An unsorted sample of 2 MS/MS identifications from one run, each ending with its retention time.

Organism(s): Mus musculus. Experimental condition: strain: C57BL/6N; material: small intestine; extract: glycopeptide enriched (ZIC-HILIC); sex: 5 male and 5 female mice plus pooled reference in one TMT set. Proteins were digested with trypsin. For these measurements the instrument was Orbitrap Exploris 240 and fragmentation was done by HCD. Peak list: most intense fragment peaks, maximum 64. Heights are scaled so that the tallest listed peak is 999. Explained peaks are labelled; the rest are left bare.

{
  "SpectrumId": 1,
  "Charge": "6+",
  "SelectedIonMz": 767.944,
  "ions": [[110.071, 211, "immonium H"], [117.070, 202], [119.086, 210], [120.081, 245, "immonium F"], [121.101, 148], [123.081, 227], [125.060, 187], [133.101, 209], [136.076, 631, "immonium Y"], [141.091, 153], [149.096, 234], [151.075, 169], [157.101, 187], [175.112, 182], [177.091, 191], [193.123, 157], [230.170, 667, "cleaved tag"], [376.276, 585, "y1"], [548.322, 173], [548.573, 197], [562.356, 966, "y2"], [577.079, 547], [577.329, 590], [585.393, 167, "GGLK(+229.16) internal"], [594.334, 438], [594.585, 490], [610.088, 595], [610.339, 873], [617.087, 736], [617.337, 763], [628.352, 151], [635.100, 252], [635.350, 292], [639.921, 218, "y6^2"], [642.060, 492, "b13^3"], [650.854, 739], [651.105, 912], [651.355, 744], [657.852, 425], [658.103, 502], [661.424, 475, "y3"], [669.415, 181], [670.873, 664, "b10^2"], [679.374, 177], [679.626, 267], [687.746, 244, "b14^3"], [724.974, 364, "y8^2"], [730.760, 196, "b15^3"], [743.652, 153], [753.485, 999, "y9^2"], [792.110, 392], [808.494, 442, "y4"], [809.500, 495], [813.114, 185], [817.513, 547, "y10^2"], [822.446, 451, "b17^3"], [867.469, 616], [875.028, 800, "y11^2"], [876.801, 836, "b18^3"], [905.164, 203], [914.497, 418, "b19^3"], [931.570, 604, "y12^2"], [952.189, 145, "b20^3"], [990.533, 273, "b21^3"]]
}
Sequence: (+229.16)-EVATRPLTQDLLK(+229.16)HEDC(+57.02)YILDQGGLK(+229.16)IFVWK(+229.16)
Confidence in the match: 0.99
Eluted at 72.2 min

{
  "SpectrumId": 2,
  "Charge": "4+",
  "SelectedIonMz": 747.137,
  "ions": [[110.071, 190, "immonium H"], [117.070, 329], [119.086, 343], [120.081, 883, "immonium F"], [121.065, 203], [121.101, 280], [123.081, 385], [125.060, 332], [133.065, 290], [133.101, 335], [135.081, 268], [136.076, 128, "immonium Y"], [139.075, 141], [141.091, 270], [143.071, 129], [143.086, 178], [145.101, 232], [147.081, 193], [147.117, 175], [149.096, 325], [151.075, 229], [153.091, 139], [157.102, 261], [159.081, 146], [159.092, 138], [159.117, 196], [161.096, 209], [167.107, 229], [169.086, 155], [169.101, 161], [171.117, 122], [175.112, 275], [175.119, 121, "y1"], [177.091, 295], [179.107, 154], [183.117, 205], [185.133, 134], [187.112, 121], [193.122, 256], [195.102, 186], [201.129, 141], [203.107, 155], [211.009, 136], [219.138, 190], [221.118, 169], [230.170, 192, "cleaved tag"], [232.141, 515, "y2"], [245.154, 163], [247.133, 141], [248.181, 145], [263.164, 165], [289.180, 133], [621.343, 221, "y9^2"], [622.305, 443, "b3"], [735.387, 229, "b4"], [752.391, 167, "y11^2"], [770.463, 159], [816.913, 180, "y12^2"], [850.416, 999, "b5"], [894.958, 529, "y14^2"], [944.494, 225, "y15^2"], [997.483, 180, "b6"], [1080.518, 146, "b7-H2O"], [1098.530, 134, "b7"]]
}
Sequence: (+229.16)-NYDLDFTVGVEFDEHTK(+229.16)GLDGR
Confidence in the match: 0.99
Eluted at 61.4 min